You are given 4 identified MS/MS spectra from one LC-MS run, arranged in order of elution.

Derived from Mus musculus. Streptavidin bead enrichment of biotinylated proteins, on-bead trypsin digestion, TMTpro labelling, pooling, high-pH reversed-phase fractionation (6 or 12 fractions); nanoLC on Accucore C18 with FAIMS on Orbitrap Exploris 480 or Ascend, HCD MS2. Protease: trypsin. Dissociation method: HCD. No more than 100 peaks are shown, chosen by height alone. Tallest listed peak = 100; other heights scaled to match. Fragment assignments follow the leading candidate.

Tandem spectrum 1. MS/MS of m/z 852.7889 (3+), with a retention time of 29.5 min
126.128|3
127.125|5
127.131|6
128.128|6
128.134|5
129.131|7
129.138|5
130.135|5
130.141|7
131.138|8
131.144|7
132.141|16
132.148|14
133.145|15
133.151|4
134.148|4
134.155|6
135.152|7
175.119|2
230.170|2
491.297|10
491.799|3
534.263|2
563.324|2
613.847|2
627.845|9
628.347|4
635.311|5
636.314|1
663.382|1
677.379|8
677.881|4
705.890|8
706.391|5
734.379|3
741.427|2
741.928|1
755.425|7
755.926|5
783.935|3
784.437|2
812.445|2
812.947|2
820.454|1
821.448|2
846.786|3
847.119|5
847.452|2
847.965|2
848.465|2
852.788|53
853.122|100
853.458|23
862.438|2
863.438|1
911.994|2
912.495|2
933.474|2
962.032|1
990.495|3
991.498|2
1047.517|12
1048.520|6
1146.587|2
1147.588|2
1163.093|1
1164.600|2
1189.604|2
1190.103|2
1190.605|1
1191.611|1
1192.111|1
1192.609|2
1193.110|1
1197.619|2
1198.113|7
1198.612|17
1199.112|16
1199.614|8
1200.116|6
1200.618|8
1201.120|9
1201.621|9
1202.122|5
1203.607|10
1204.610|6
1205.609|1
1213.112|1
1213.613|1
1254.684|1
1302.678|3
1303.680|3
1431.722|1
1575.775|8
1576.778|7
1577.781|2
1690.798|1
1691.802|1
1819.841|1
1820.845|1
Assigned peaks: 175.119 y(1) +R, 534.263 y(5), 635.311 y(6) +T, 734.379 y(7) +V, 862.438 y(8) +Q, 933.474 y(9) +A, 990.495 y(10) +G, 1047.517 y(11) +G, 1146.587 y(12) +V, 1203.607 y(13) +G, 1302.678 y(14) +V, 1431.722 y(15) +E, 1575.775 y(17) +GS, 1690.798 y(18) +D, 1819.841 y(19) +E, 491.297 b(3)^2+ +[+304.2071]-K[+304.2071]ED, 563.324 b(5)^2+ +GS, 1254.684 b(6) +E, 627.845 b(6)^2+, 677.379 b(7)^2+ +V, 705.890 b(8)^2+ +G, 755.425 b(9)^2+ +V, 783.935 b(10)^2+ +G, 812.445 b(11)^2+ +G, 847.965 b(12)^2+ +A, 911.994 b(13)^2+ +Q, 846.786 p-18^3+, 847.119 p-17^3+, 852.788 p^3+, 126.128 reporter, 127.125 reporter, 127.131 reporter, 128.128 reporter, 128.134 reporter, 129.131 reporter, 129.138 reporter, 130.135 reporter, 130.141 reporter, 131.138 reporter, 131.144 reporter, 132.141 reporter, 132.148 reporter, 133.145 reporter, 133.151 reporter, 134.148 reporter, 134.155 reporter, 135.152 reporter, 491.799 b(3)^2+ M+1, 628.347 b(6)^2+ M+1, 636.314 y(6) M+1, 677.881 b(7)^2+ M+1, 706.391 b(8)^2+ M+1, 755.926 b(9)^2+ M+1, 784.437 b(10)^2+ M+1, 812.947 b(11)^2+ M+1, 847.452 p-17^3+ M+1, 848.465 b(12)^2+ M+1, 853.122 p^3+ M+1, 853.458 p^3+ M+2, 863.438 y(8) M+1, 912.495 b(13)^2+ M+1, 991.498 y(10) M+1, 1048.520 y(11) M+1, 1147.588 y(12) M+1, 1204.610 y(13) M+1, 1205.609 y(13) M+2, 1303.680 y(14) M+1, 1576.778 y(17) M+1, 1577.781 y(17) M+2, 1691.802 y(18) M+1, 1820.845 y(19) M+1
First choice: [+304.2071]-K[+304.2071]EDGSEVGVGGAQVTGSNTR
Conf.: confident
Monoisotopic mass: 2555.3437 Da; Bonds covered: 15 of 19

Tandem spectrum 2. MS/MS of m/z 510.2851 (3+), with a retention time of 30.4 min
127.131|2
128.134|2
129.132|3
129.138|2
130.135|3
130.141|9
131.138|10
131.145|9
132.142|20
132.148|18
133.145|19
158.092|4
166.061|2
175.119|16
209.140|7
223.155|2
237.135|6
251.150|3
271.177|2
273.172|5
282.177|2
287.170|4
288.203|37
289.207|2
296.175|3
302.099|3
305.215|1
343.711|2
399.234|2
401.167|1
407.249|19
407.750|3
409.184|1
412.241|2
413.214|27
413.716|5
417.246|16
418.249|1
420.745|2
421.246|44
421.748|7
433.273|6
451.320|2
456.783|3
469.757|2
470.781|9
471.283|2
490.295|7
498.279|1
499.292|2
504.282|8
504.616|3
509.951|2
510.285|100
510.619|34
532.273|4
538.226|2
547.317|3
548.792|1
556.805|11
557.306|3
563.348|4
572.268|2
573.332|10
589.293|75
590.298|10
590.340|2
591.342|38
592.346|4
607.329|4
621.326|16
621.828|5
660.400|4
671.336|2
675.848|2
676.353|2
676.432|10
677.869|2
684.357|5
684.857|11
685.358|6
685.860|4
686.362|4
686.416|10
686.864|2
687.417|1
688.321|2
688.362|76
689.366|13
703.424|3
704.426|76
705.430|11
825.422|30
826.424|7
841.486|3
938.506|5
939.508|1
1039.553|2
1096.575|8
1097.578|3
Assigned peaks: 175.119 y(1) +R, 288.203 y(2) +I, 417.246 y(3) +E, 532.273 y(4) +D, 589.293 y(5) +G, 688.362 y(6) +V, 825.422 y(7) +H, 413.214 y(7)^2+, 938.506 y(8) +L, 469.757 y(8)^2+, 1039.553 y(9) +T, 1096.575 y(10) +G, 548.792 y(10)^2+, 433.273 b(1) +[+304.2071]-Q, 490.295 b(2) +G, 591.342 b(3) +T, 704.426 b(4) +L, 841.486 b(5) +H, 421.246 b(5)^2+, 470.781 b(6)^2+ +V, 499.292 b(7)^2+ +G, 556.805 b(8)^2+ +D, 621.326 b(9)^2+ +E, 677.869 b(10)^2+ +I, 158.092 y(1)-17, 271.177 y(2)-17, 399.234 y(3)-18, 572.268 y(5)-17, 671.336 y(6)-17, 573.332 b(3)-18, 686.416 b(4)-18, 412.241 b(5)-18^2+, 563.348 a(3), 676.432 a(4), 504.282 p-18^3+, 510.285 p^3+, 209.140 internal HV-28, 223.155 internal LH-28, 237.135 internal HV, 251.150 internal LH, 302.099 internal GDE, 401.167 internal VGDE, 409.184 internal HVGD, 305.215 whole tag, 127.131 reporter, 128.134 reporter, 129.132 reporter, 129.138 reporter, 130.135 reporter, 130.141 reporter, 131.138 reporter, 131.145 reporter, 132.142 reporter, 132.148 reporter, 133.145 reporter, 289.207 y(2) M+1, 413.716 y(7)^2+ M+1, 418.249 y(3) M+1, 421.748 b(5)^2+ M+1, 471.283 b(6)^2+ M+1, 504.616 p-18^3+ M+1, 510.619 p^3+ M+1, 557.306 b(8)^2+ M+1, 590.298 y(5) M+1, 592.346 b(3) M+1, 621.828 b(9)^2+ M+1, 687.417 b(4)-18 M+1, 689.366 y(6) M+1, 705.430 b(4) M+1, 826.424 y(7) M+1, 939.508 y(8) M+1, 1097.578 y(10) M+1
First choice: [+304.2071]-QGTLHVGDEIR
Conf.: confident
Monoisotopic mass: 1527.8330 Da; Bonds covered: 10 of 10; Species: Mus musculus

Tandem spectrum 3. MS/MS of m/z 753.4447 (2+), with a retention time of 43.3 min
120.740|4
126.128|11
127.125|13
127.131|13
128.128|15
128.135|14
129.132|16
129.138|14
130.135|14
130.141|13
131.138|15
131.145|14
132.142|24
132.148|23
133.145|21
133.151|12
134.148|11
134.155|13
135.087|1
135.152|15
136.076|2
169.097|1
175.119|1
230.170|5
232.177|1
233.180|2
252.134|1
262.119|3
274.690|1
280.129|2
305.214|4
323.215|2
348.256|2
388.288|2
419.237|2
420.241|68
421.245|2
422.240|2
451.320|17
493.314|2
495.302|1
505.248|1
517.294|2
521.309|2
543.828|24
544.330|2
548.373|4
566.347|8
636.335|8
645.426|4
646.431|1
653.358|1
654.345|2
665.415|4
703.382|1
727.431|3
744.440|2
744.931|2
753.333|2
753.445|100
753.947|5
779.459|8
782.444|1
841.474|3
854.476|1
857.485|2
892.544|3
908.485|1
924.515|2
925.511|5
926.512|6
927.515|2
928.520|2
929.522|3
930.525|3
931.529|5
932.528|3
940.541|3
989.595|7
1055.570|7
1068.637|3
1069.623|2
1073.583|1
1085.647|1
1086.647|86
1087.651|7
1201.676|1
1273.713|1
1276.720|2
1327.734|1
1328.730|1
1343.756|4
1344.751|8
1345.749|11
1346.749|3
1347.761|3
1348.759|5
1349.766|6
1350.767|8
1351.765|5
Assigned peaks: 451.320 y(1) +K[+304.2071], 566.347 y(2) +D, 665.415 y(3) +V, 779.459 y(4) +N, 892.544 y(5) +L, 989.595 y(6) +P, 495.302 y(6)^2+, 1086.647 y(7) +P, 543.828 y(7)^2+, 420.241 b(1) +[+304.2071]-D, 517.294 b(2) +P, 727.431 b(4) +PL, 841.474 b(5) +N, 940.541 b(6) +V, 1055.570 b(7) +D, 1068.637 y(7)-18, 1069.623 y(7)-17, 744.440 p-18^2+, 744.931 p-17^2+, 753.445 p^2+, 422.240 internal PPLN, 521.309 internal PPLNV, 636.335 internal PPLNVD, 305.214 whole tag, 126.128 reporter, 127.125 reporter, 127.131 reporter, 128.128 reporter, 128.135 reporter, 129.132 reporter, 129.138 reporter, 130.135 reporter, 130.141 reporter, 131.138 reporter, 131.145 reporter, 132.142 reporter, 132.148 reporter, 133.145 reporter, 133.151 reporter, 134.148 reporter, 134.155 reporter, 135.152 reporter, 421.245 b(1) M+1, 544.330 y(7)^2+ M+1, 753.947 p^2+ M+1, 1087.651 y(7) M+1
First choice: [+304.2071]-DPPLNVDK[+304.2071]
Conf.: confident
Monoisotopic mass: 1504.8746 Da; Bonds covered: 7 of 7; Species: Mus musculus

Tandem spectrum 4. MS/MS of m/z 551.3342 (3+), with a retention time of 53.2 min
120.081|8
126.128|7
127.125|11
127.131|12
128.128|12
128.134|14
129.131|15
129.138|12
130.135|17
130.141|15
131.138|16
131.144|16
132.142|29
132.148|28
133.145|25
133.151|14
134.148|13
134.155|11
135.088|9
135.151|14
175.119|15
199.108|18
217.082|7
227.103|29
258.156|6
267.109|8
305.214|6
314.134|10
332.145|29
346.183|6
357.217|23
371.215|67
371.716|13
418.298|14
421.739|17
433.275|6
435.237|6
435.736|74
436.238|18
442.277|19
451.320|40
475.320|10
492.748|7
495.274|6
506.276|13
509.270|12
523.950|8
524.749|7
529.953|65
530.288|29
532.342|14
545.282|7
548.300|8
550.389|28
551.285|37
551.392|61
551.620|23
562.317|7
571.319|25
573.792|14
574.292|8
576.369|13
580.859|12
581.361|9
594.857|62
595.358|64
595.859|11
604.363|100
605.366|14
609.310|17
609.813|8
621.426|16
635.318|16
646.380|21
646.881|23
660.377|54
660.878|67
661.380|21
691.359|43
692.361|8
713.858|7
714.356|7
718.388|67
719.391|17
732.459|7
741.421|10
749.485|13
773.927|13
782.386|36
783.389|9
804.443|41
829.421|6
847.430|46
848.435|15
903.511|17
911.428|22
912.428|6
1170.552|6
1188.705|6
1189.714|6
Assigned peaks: 451.320 y(1) +K[+304.2071], 621.426 y(3) +AV, 749.485 y(4) +Q, 562.317 b(2) +[+304.2071]-EQ, 691.359 b(3) +E, 804.443 b(4) +L, 903.511 b(5) +V, 732.459 y(4)-17, 305.214 whole tag, 126.128 reporter, 127.125 reporter, 127.131 reporter, 128.128 reporter, 128.134 reporter, 129.131 reporter, 129.138 reporter, 130.135 reporter, 130.141 reporter, 131.138 reporter, 131.144 reporter, 132.142 reporter, 132.148 reporter, 133.145 reporter, 133.151 reporter, 134.148 reporter, 134.155 reporter, 135.151 reporter, 692.361 b(3) M+1
First choice: [+304.2071]-EQELVQAVK[+304.2071]
Conf.: fairly confident
Monoisotopic mass: 1650.9802 Da; Bonds covered: 6 of 8; Species: Mus musculus